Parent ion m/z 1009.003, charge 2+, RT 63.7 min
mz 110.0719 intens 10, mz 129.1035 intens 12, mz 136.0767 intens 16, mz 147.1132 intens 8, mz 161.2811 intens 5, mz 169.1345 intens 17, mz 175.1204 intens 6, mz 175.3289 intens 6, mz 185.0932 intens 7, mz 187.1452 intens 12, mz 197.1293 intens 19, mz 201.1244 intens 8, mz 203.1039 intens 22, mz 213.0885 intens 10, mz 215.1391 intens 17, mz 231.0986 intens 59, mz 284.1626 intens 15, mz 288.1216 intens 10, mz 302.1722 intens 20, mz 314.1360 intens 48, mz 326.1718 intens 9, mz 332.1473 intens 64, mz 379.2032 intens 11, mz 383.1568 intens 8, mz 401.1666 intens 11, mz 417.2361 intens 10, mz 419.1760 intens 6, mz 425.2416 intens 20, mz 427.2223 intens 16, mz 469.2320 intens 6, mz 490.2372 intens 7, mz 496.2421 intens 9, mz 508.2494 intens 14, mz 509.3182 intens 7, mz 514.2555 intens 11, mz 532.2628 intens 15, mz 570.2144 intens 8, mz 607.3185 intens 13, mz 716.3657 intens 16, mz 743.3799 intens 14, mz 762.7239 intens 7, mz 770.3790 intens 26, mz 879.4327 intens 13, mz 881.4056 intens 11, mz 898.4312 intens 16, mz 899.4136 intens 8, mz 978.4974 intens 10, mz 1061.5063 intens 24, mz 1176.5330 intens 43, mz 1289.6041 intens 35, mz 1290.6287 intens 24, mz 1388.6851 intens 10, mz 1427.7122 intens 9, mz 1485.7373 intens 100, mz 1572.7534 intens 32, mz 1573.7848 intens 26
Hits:
  TETLSPVIDYQYVETMK (0.99)
Modified residues: none
Theoretical neutral mass: 2015.9762 Da
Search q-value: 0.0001
Species: Saccharomyces cerevisiae
Neutral mass: 2015.991 Da
Order not shown by the fragments: T1-E2, T15-M16
What each peak is: 147.11 y1, 379.20 y3, 508.25 y4, 607.32 y5, 770.38 y6, 898.43 y7, 1061.51 y8, 1176.53 y9, 1289.60 y10, 1388.69 y11, 1485.74 y12, 743.38 y12++, 1572.75 y13, 231.10 b2, 332.15 b3, 532.26 b5, 129.10 y1-H2O, 490.24 y4-H2O, 881.41 y7-NH3, 213.09 b2-H2O, 314.14 b3-H2O, 427.22 b4-H2O, 514.26 b5-H2O, 203.10 a2, 169.13 int. PV-CO, 185.09 int. SP, 187.15 int. TL-CO, 197.13 int. PV, 201.12 int. LS, 215.14 int. TL, 284.16 int. SPV, 302.17 int. TLS, 425.24 int. PVID, 716.37 int. PVIDYQ, 136.08 imm. Y

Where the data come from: The sample comes from Saccharomyces cerevisiae. Sample details: material: mitochondria; genotype: fmp40 deletion; method: Orbitrap Exploris 480, DDA positive mode. Proteins were subjected to digestion with trypsin. These are HCD spectra.